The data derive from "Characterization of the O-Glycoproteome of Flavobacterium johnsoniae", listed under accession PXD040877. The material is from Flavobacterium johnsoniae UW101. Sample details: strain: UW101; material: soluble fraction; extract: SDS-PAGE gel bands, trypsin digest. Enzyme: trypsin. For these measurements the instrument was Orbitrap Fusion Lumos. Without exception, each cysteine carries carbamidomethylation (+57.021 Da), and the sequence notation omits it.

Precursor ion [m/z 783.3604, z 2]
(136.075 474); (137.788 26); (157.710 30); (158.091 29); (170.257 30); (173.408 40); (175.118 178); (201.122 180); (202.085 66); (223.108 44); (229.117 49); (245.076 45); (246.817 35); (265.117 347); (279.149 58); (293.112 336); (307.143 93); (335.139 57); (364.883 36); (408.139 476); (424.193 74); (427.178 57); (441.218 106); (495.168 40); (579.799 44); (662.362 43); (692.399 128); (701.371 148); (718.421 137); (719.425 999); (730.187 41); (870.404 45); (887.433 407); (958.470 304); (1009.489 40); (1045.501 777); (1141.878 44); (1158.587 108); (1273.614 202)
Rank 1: YEDISAGEFLHER
Chance of being right: 99%
PTMs: none
Calculated mass: 1564.7158 Da
Precursor mass error: -6.1 ppm
Residues whose order the peaks leave open: Y1-E2, G7-E8, F9-L10, H11-E12
Fragment assignments: 175.118 -> y1, 441.218 -> y3, 701.371 -> y5, 887.433 -> y7, 958.470 -> y8, 1045.501 -> y9, 1158.587 -> y10, 579.799 -> y10^2, 1273.614 -> y11, 293.112 -> b2, 408.139 -> b3, 158.091 -> y1-17, 424.193 -> y3-17, 870.404 -> y7-17, 265.117 -> a2, 201.122 -> int IS, 229.117 -> int DI, 245.076 -> int ED, 136.075 -> Imm-Y